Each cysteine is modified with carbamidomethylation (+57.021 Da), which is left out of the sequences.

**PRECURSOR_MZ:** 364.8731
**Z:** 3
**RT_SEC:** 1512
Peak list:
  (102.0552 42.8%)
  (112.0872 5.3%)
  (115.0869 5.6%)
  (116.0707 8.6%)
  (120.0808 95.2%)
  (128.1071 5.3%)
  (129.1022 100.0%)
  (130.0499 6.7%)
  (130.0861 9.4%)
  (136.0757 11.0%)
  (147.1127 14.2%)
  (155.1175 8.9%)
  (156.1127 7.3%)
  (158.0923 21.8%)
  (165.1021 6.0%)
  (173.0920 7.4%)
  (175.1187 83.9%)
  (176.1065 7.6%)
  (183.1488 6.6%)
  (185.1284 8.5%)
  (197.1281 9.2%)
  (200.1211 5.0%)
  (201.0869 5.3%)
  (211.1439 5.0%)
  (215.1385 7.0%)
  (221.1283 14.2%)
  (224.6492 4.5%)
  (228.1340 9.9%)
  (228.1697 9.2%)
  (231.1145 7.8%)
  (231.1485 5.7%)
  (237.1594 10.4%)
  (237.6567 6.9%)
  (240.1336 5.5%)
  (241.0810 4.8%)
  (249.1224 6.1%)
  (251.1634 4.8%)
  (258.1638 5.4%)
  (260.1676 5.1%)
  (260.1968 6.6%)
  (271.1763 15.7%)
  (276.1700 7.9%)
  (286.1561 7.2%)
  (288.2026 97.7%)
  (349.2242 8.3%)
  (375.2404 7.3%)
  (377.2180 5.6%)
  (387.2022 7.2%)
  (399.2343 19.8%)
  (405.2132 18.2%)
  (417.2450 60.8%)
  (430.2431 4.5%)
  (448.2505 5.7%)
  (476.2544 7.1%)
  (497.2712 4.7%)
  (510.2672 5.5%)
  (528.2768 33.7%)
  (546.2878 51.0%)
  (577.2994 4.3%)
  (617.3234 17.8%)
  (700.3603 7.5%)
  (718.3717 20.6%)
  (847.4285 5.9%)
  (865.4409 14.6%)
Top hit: VKFTAEELR (99%)
Mods: none; Theoretical neutral mass: 1091.5975 Da; Share of listed intensity explained: 65%; Cleavages seen: 8 of 8; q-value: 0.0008; Order taken from the database: none
Peaks accounted for: y1 = 175.1187, y2 = 288.2026, y3 = 417.2450, y4 = 546.2878, y5 = 617.3234, y6 = 718.3717, y7 = 865.4409, y8(2+) = 497.2712, b2 = 228.1697, b3 = 375.2404, y1-NH3 = 158.0923, y2-NH3 = 271.1763, y3-H2O = 399.2343, y3-H2O(2+) = 200.1211, y4-H2O = 528.2768, y6-H2O = 700.3603, y7-H2O = 847.4285, b2-NH3 = 211.1439, int TA = 173.0920, int AE = 201.0869, int FT-CO = 221.1283, int FT-H2O = 231.1145, int FT = 249.1224, int KF = 276.1700, int KFT = 377.2180, E immonium = 102.0552, R-NH3 immonium = 112.0872, F immonium = 120.0808

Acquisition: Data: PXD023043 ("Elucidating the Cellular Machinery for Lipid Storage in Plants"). Species sampled: Nicotiana benthamiana. Protein cleavage by trypsin. Instrument for these spectra: Q Exactive.